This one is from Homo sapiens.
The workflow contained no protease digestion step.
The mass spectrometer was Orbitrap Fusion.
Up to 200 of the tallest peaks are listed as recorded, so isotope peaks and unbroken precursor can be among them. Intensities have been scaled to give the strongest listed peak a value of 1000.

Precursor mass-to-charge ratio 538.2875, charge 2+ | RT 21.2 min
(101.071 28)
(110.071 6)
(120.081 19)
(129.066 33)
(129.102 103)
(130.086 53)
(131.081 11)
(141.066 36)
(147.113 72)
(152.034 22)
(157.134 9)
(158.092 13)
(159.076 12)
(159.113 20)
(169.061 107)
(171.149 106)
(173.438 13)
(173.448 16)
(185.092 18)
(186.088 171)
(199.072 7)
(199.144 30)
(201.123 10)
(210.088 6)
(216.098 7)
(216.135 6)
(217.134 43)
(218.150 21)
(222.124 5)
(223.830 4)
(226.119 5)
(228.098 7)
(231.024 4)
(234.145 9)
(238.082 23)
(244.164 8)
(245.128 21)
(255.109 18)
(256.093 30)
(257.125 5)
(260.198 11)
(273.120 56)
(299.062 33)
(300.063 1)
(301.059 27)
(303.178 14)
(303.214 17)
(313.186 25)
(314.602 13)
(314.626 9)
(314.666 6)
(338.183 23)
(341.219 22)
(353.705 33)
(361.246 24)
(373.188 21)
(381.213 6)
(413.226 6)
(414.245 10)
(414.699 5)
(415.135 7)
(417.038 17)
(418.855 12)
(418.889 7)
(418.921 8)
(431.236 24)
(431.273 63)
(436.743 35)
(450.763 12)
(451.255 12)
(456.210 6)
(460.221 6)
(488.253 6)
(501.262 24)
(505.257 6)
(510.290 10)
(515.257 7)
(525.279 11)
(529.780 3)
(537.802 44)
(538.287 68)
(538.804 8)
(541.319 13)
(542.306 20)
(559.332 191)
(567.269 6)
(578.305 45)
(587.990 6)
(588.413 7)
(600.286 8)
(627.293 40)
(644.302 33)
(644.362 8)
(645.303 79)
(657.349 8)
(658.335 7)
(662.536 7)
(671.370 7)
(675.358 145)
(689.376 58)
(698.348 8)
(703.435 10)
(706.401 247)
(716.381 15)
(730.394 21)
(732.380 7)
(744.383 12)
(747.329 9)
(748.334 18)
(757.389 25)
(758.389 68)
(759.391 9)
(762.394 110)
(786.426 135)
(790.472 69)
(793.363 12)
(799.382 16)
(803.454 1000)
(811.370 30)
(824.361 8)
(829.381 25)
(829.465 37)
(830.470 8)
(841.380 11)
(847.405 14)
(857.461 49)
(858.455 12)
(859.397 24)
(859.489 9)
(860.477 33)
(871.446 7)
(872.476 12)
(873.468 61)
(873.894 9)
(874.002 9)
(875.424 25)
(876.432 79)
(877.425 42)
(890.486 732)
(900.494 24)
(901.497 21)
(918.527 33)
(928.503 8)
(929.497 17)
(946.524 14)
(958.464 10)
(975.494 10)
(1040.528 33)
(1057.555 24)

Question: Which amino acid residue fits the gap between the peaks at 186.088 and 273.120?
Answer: The residue matching the gap of 87.032 is serine (S), residue mass 87.032.

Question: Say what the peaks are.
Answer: 147.113: y1, 303.214: y2, 431.273: y3, 559.332: y4, 706.401: y5, 353.705: y5++, 803.454: y6, 890.486: y7, 186.088: b2, 273.120: b3, 645.303: b6, 129.102: y1-H2O, 130.086: y1-NH3, 414.245: y3-NH3, 541.319: y4-H2O, 542.306: y4-NH3, 689.376: y5-NH3, 786.426: y6-NH3, 872.476: y7-H2O, 436.743: y7-H2O++, 501.262: y8-NH3++, 169.061: b2-NH3, 255.109: b3-H2O, 256.093: b3-NH3, 627.293: b6-H2O, 158.092: a2, 245.128: a3, 538.287: p++, 185.092: internal-SP, 216.098: internal-QS, 257.125: internal-QQ, 373.188: internal-PFQ, 413.226: internal-QQR, 460.221: internal-QSPF, 657.349: internal-PFQQR, 101.071: immonium Q, 120.081: immonium F

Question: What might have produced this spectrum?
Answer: GQSPFQQRK (99%)

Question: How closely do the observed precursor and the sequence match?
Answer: Error +3.2 ppm vs. calculated m/z 538.2858.

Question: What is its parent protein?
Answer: G protein-coupled receptor kinase 6 (GRK6, P43250), residues 381 to 389.

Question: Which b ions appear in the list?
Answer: b2, b3 and b6.

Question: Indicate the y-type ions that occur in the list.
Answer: y1, y2, y3, y4, y5, y6 and y7.